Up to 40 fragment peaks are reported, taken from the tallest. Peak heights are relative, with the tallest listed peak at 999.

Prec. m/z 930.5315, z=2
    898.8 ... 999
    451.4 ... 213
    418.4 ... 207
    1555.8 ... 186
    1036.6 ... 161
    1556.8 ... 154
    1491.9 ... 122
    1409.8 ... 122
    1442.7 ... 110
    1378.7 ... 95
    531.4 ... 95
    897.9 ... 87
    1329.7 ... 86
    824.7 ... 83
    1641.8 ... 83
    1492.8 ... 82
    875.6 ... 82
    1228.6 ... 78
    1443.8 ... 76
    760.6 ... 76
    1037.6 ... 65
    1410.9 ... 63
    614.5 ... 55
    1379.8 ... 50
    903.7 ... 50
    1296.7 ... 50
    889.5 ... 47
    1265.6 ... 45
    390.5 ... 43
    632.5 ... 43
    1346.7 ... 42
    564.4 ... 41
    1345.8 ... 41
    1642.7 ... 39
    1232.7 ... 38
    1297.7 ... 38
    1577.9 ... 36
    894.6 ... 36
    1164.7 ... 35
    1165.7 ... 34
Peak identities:
| m/z | ion |
|---|---|
| 451.4 | y1 +K[+304.2054] |
| 564.4 | y2 +I |
| 824.7 | y4 +M[+15.9949]L |
| 1228.6 | y8 |
| 1329.7 | y9 +T |
| 1442.7 | y10 +L |
| 418.4 | b1 +[+304.2054]-I |
| 531.4 | b2 +L |
| 632.5 | b3 +T |
| 1036.6 | b7 |
| 1296.7 | b9 +M[+15.9949]L |
| 1409.8 | b10 +I |
| 614.5 | b3-H2O |
| 390.5 | a1 |
| 1297.7 | b9 13C |
| 1410.9 | b10 13C |
| 1443.8 | y10 13C |
Interpretation: [+304.2054]-ILTSSDDM[+15.9949]LIK[+304.2054] (prob. 0.99)
Elemental formula: C67[13C]14H142N18[15N]2O26S
Calculated monoisotopic mass: 1859.0535 Da
Mass error: -2.7 ppm
Intensity explained: 38%
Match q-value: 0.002
From protein: Coatomer subunit beta' (Copb2, O35142)
Position in protein: 114-124
Cleavage: one end was not made by the enzyme
Stretches of unproven order: S4-D7, M8-L9

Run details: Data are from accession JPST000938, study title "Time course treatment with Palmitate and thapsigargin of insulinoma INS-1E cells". The sample comes from Rattus rattus. Sample conditions: material: INS-1E insulinoma cells; strain: INS-1E. Digestion of the proteins employed trypsin. Instrument: LTQ Orbitrap Velos; fragmentation: CID. Fragment tolerance: 0.5 m/z.